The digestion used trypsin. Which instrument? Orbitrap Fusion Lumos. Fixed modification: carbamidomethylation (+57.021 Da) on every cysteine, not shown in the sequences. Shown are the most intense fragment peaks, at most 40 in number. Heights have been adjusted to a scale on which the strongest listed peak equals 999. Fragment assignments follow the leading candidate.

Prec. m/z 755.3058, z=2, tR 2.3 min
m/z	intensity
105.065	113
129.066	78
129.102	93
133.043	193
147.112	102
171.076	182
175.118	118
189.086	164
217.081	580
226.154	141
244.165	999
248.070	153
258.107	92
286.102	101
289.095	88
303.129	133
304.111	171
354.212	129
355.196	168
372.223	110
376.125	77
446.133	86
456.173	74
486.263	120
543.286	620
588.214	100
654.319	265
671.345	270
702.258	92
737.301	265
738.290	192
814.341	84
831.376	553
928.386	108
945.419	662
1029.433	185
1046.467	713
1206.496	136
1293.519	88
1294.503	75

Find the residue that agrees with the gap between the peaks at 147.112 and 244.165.
The spacing of 97.053 matches proline (P), whose residue mass is 97.053.

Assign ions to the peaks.
129.102 [y1-18] | 133.043 [imm(C(cam))] | 147.112 [y1] | 189.086 [a2] | 217.081 [b2] | 226.154 [y2-18] | 244.165 [y2] | 248.070 [int SC] | 286.102 [b3-18] | 289.095 [int CQ] | 304.111 [b3] | 354.212 [y3-18] | 355.196 [y3-17] | 372.223 [y3] | 376.125 [int CTN] | 446.133 [b4-18] | 486.263 [y4] | 543.286 [y5] | 654.319 [y6-17] | 671.345 [y6] | 814.341 [y7-17] | 831.376 [y7] | 928.386 [y8-17] | 945.419 [y8] | 1029.433 [y9-17] | 1046.467 [y9] | 1206.496 [y10] | 1293.519 [y11]

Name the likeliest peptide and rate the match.
#1 TDSCTNCQGNQPK (almost certain, 99%)

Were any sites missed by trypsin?
Missed cleavages: none.

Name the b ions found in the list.
b2 and b3.

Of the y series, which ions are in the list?
y1, y2, y3, y4, y5, y6, y7, y8, y9, y10 and y11.